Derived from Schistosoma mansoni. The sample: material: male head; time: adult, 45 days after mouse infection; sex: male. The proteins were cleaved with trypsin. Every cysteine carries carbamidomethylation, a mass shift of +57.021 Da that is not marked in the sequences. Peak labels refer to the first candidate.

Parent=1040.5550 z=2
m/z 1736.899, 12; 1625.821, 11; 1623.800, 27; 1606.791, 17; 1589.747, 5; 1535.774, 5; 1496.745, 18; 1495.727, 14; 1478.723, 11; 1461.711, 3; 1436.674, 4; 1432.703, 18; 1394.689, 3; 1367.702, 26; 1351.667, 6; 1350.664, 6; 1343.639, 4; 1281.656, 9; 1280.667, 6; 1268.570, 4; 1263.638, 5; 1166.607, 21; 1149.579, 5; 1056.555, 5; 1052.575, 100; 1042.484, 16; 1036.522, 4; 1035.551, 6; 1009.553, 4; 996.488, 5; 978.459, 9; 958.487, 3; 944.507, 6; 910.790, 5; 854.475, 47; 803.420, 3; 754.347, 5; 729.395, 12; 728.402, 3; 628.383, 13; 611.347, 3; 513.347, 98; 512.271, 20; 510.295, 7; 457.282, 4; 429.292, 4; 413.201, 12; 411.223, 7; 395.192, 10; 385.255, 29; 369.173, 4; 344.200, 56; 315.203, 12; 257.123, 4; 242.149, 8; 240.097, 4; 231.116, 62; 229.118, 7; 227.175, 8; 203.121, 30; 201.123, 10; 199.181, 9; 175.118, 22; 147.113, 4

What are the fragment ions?
1052.575	y9
513.347	y4
231.116	b2
344.200	b3
854.475	y7
203.121	a2
385.255	y3
1623.800	y14
1367.702	y12
175.118	y1
1166.607	y10
1606.791	y14-NH3
1495.727	y13
628.383	y5
1736.899	y15
1478.723	y13-NH3
199.181	internal LI-CO
242.149	internal IQ
227.175	internal LI
1351.667	y12-NH3 isotope
1350.664	y12-NH3
1035.551	y9-NH3
1280.667	y11
1263.638	y11-NH3
1149.579	y10-NH3
257.123	internal QQ
457.282	b4
611.347	y5-NH3

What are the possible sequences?
1. MVLIQQSNNPTPEDKPLR (prob. 0.90)

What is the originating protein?
Putative far upstream (Fuse) binding protein (G4VQS9), residues 218 to 235; number of other genes with the same peptide: 2.

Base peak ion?
m/z 1052.575, ion y9, the last 9 residues (PTPEDKPLR), charge 1+.